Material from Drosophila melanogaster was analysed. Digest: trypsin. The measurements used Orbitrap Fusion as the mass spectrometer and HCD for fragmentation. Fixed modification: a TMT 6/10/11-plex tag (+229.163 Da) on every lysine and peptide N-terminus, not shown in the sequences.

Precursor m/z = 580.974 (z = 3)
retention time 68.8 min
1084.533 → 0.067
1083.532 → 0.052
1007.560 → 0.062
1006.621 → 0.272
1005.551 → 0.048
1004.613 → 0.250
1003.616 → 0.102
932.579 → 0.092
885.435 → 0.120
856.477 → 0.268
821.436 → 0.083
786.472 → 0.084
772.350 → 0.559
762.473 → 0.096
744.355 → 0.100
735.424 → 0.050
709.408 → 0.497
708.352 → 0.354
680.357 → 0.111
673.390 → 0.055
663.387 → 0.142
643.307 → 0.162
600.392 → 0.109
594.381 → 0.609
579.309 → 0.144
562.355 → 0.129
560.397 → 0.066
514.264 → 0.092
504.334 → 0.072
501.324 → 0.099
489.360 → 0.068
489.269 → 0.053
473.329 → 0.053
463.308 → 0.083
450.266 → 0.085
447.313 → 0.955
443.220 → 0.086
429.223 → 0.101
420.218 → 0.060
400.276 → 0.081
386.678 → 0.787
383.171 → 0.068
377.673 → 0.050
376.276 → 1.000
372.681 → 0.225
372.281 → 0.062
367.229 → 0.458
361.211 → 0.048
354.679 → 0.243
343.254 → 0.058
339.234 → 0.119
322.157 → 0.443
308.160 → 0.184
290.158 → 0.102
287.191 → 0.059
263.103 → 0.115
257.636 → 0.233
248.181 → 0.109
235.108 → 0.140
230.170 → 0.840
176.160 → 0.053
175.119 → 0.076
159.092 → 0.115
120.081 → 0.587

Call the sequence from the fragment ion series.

The precursor at m/z 580.974 with charge 3+ has a neutral mass of 1739.900 Da.

Here is the y series, read from the C-terminus and starting from water plus a proton (19.018):
y1 376.276: +357.258 = K(+229.16)
y2 447.313: +71.037 = A
y3 594.381: +147.068 = F
y4 709.408: +115.027 = D
y5 856.477: +147.069 = F
Gap from the last y ion to MH+: 884.43 = a gap, left open

b ladder from the N-terminus, baseline proton = 1.007:
b1 367.229: +366.222 = H with the terminal +229.16
b2 514.264: +147.035 = M(+15.99)
b3 643.307: +129.043 = E
b4 772.350: +129.043 = E
b5 885.435: +113.085 = L/I

The matched peptide reads HM[Oxidation]EEIFDFAK and has a calculated mass of 1739.896 Da. Telling L from I takes more than these masses.

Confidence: 0.99
Fragment matches:
- imm. F, 120.081
- tag ion, 230.170
- int(FD-CO), 235.108
- b2++, 257.636
- int(FD), 263.103
- b3++, 322.157
- a1, 339.234
- b1, 367.229
- y1, 376.276
- b4-H2O++, 377.673
- b4++, 386.678
- b5++, 443.220
- y2, 447.313
- b2-CH4SO, 450.266
- b2, 514.264
- b3-CH4SO, 579.309
- y3, 594.381
- b3, 643.307
- b4-CH4SO, 708.352
- y4, 709.408
- a4, 744.355
- b4, 772.350
- b5-CH4SO, 821.436
- y5, 856.477
- b5, 885.435
- b7-CH4SO, 1083.532
- b7-CH4SO isotope, 1084.533